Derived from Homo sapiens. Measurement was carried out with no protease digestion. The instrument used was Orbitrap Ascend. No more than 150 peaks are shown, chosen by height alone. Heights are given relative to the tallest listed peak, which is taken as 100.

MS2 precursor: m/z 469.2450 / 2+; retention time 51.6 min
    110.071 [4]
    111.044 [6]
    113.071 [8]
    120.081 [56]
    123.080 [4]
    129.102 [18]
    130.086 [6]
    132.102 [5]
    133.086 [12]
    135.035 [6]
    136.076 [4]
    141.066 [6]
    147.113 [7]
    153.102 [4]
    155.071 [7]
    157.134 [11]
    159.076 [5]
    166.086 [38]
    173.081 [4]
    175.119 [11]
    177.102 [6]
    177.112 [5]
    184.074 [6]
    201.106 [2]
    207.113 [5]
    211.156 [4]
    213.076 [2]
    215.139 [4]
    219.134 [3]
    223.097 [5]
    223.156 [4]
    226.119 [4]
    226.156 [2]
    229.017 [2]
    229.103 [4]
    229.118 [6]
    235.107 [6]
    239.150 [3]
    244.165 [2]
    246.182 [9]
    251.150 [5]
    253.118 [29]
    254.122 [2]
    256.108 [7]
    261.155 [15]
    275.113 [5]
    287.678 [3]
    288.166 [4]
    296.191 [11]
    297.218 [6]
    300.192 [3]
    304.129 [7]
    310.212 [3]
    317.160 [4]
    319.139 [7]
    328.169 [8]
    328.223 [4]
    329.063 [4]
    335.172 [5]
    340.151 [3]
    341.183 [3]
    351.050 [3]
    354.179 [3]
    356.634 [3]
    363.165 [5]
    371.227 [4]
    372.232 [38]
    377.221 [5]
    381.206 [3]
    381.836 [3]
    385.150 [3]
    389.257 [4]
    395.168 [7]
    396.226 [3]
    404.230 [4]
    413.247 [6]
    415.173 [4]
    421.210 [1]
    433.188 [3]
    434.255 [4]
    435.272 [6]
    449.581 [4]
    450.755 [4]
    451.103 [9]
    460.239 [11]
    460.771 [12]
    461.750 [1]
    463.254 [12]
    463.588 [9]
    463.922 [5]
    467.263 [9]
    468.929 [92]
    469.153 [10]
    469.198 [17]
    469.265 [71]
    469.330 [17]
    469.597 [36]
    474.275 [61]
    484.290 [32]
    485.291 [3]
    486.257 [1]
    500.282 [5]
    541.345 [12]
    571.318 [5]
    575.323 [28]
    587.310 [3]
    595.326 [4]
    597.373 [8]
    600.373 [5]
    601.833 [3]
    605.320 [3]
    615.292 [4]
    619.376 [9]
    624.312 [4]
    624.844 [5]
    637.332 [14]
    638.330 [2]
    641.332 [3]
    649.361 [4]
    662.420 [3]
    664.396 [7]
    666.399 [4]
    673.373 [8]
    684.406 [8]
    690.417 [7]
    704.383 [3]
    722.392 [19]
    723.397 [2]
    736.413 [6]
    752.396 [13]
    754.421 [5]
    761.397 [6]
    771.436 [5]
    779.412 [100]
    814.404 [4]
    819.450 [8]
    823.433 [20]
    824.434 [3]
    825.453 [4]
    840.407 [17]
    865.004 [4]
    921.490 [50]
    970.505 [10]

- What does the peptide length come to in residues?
  Residue count: 9.

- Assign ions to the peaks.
  120.081 (F immonium), 129.102 (y(1)-H2O), 130.086 (y(1)-NH3), 141.066 (b(2)-H2O), 147.113 (y(1)), 159.076 (b(2)), 246.182 (y(2)), 288.166 (y(5)^2), 328.169 (internal PMV), 335.172 (a(4)), 363.165 (b(4)), 377.221 (y(3)), 381.206 (y(7)-H2O^2), 460.239 (parent-H2O^2), 474.275 (y(4)), 575.323 (y(5)), 704.383 (y(6)-H2O), 722.392 (y(6)), 723.397 (y(6) isotope), 761.397 (y(7)-H2O), 779.412 (y(7))

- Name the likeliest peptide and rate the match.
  {"GTGFTPMVK": 0.99}
Probable second peptide in the scan: RVLDTNDRFLR [z=3] - 175.119 (y(1)), 435.272 (y(3)), 484.290 (b(4)), 814.404 (b(7)), 921.490 (y(7)), 970.505 (b(8))